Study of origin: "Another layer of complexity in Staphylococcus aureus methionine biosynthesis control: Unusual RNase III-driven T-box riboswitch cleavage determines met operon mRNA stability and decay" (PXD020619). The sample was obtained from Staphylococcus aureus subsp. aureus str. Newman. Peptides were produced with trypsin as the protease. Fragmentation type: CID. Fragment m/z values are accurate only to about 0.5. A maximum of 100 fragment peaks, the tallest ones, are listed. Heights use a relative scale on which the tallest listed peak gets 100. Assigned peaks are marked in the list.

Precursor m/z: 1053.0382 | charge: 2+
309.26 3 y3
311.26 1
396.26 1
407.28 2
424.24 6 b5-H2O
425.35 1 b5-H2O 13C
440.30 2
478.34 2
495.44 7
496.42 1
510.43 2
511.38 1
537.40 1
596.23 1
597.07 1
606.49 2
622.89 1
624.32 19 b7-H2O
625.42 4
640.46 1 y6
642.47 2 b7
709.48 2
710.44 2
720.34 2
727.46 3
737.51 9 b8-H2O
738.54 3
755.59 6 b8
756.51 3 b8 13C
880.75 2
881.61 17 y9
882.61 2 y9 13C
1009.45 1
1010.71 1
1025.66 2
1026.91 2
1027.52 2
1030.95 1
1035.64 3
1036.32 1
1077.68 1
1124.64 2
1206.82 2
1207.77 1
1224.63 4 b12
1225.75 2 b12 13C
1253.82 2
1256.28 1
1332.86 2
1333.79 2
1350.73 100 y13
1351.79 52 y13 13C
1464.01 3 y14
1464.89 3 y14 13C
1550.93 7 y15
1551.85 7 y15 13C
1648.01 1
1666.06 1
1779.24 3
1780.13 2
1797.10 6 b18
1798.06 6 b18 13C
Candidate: AGLAEISIPENEPGSSIMPGK(+8), 0.99
Modified residues: a heavy SILAC label on K21; Precursor error: +0.8 ppm; Explained intensity: 77%; Bonds covered: 6 of 20; Protein match: Fumarate hydratase class II (fumC, P64172); Location: 302-322; Precursor neutral mass: 2104.062 Da